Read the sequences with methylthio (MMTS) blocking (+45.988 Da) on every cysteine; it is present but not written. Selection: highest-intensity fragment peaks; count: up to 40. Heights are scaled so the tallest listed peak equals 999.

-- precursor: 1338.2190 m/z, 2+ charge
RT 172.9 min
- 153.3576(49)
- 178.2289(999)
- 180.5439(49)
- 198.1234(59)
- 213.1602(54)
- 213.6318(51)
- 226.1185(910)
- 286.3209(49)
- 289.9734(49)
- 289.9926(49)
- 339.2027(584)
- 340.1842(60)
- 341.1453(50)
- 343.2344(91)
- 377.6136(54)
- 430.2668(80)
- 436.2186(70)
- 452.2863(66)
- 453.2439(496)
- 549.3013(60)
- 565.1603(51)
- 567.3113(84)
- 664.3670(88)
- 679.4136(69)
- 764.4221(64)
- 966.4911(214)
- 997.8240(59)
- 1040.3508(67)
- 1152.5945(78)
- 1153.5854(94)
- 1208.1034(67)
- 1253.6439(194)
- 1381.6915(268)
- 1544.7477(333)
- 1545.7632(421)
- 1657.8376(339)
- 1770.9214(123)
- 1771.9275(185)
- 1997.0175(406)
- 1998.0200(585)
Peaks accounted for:
1998.0200  y18 isotope
339.2027  internal LPQ
453.2439  internal PQIN
1545.7632  y14 isotope
1997.0175  y18
1657.8376  y15
1544.7477  y14
1381.6915  y13
966.4911  y9
1253.6439  y12
1771.9275  y16 isotope
1770.9214  y16
343.2344  y3
664.3670  y6
430.2668  y4
1152.5945  y11
679.4136  b6
452.2863  b4
340.1842  internal PEL
341.1453  internal NPE
Possible identities:
1. ILPQINPELLYQTSVSSQSFSPVK (confidence 99%)
Mods: none; Molecular formula: C122H195N29O38; Error: +0.6 ppm; Intensity explained: 61%; Bonds covered: 12 of 23; Organism: Mus musculus; Precursor neutral mass: 2674.423 Da; Residues whose order the peaks leave open: I1-Q4, I5-N6, P7-E8, S14-V15, S16-Q18, S19-F20, P22-K24

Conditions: This sample is of Mus musculus origin. The study asks how Fgf/Erk signalling inhibition in mouse trophoblast stem cells turns the repressor Erf into a partner of the NCoR1/2 co-repressor complex to drive differentiation. Flag-tagged Erf or Tbl1x was pulled down from nuclear extracts of PD0325901-treated cells and interactors were identified by mass spectrometry. These two runs are Tbl1x-3xFlag pull-downs after PD treatment. The sample: strain: TSGFP trophoblast stem cell line; material: trophoblast stem cells; genotype: Tbl1x-3xFlag overexpression; treatment: PD0325901; dose: 3 µM; extract: anti-FLAG co-immunoprecipitation of nuclear extract, on-bead digest; method: Orbitrap Fusion Lumos. The enzyme used for digestion was trypsin. Dissociation method: HCD.